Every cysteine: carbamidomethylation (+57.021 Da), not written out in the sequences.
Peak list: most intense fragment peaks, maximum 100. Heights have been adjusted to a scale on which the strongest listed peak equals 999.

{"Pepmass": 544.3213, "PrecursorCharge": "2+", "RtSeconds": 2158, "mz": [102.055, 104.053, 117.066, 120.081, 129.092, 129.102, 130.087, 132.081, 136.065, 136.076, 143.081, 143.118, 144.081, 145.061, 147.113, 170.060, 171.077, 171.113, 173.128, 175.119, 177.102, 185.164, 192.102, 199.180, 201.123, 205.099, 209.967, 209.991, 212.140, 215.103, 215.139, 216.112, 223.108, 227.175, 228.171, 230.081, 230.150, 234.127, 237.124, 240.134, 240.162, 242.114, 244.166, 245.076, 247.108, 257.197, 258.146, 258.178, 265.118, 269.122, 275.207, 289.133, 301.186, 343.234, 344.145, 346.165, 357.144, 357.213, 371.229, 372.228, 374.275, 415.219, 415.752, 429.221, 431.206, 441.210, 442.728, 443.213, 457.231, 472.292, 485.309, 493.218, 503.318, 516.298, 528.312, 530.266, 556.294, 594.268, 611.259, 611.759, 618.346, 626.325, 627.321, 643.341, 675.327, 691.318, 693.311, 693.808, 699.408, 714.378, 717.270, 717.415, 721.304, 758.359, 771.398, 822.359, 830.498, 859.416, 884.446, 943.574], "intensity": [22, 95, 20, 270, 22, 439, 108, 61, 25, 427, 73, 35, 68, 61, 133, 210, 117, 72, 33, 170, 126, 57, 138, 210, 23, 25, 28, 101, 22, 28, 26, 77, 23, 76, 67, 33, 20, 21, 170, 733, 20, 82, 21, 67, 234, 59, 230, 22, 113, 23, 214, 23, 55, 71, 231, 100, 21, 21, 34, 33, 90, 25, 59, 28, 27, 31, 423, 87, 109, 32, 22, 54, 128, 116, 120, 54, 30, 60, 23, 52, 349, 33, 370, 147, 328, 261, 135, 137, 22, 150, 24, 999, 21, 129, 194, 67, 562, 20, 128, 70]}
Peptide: GSLIVDEVKK
Confidence in the match: very strong, 99%
Theoretical neutral mass: 1086.6285 Da | Explained intensity: 42% | Backbone bonds with an ion: 8 of 9 | From protein: (R)-2-hydroxyisocaproyl-CoA dehydratase beta subunit (hadC, Q5U923) | Measured neutral mass: 1086.628 Da | Residues whose order the peaks leave open: G1-S2
Fragment matches:
y_1 +K 147.113
y_2 +K 275.207
y_3 +V 374.275
y_4 +E 503.318
y_5 +D 618.346
y_6 +V 717.415
y_7 +I 830.498
y_7++ 415.752
y_8 +L 943.574
y_8++ 472.292
b_2 +GS 145.061
b_3 +L 258.146
b_4 +I 371.229
y_1-H2O 129.102
y_1-NH3 130.087
y_2-H2O 257.197
y_2-NH3 258.178
y_4-H2O 485.309
y_6-H2O 699.408
b_3-H2O 240.134
a_2 117.066
a_3 230.150
a_4 343.234
VDE internal 344.145
EVK internal 357.213
VDEV internal 443.213
IVDE internal 457.231
immonium E 102.055

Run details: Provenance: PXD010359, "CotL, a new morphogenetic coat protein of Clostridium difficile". The sample analysed here came from Clostridioides difficile 630. Recorded for this sample: strain: 630; material: spores; extract: total spore proteins, urea 8 M. Proteins were proteolysed with trypsin. Fragmentation was carried out by HCD, with Q Exactive HF as the instrument.